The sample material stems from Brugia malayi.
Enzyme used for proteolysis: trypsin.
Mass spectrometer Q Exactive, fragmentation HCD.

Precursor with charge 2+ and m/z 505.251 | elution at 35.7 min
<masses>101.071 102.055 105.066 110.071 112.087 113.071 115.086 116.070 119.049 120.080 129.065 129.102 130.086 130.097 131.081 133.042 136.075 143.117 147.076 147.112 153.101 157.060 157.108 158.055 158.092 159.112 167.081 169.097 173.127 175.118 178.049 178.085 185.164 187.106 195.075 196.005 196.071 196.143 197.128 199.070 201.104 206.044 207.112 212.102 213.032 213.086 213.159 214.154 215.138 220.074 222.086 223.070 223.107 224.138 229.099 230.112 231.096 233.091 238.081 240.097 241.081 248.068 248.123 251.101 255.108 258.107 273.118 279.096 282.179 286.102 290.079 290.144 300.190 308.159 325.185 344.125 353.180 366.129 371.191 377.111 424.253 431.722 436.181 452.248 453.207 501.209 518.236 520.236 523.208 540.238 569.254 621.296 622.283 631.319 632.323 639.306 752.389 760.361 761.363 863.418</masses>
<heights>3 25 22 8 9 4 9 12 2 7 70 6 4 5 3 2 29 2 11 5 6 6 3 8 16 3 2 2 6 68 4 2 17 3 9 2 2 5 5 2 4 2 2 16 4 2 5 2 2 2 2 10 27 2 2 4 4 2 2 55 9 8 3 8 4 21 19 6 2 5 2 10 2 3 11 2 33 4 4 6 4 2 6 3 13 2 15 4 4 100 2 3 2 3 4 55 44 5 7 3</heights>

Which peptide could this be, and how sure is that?
#1 EQLVSYDR: 99%

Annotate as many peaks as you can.
175.118,y1
290.144,y2
453.207,y3
540.238,y4
639.306,y5
752.389,y6
258.107,b2
371.191,b3
157.108,y1-H2O
158.092,y1-NH3
273.118,y2-NH3
436.181,y3-NH3
523.208,y4-NH3
621.296,y5-H2O
622.283,y5-NH3
863.418,y7-NH3
431.722,y7-H2O^2+
240.097,b2-H2O
241.081,b2-NH3
353.180,b3-H2O
452.248,b4-H2O
102.055,a1
230.112,a2
159.112,int VS-CO
169.097,int VS-H2O
185.164,int LV-CO
187.106,int VS
213.159,int LV
223.107,int SY-CO
233.091,int SY-H2O
251.101,int SY
279.096,int YD
282.179,int LVS-H2O
300.190,int LVS
366.129,int SYD
101.071,Imm-Q
112.087,Imm-R-NH3
136.075,Imm-Y

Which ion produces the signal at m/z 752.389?
The annotation at m/z 752.389 is y6, which stands for the last 6 residues (LVSYDR), charge 1+.

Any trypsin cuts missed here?
No, none.

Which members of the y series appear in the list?
y1, y2, y3, y4, y5 and y6.

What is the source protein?
Small ribosomal subunit protein uS9 (bma-rps-16, A0A0J9XMG4), residues 107 to 114.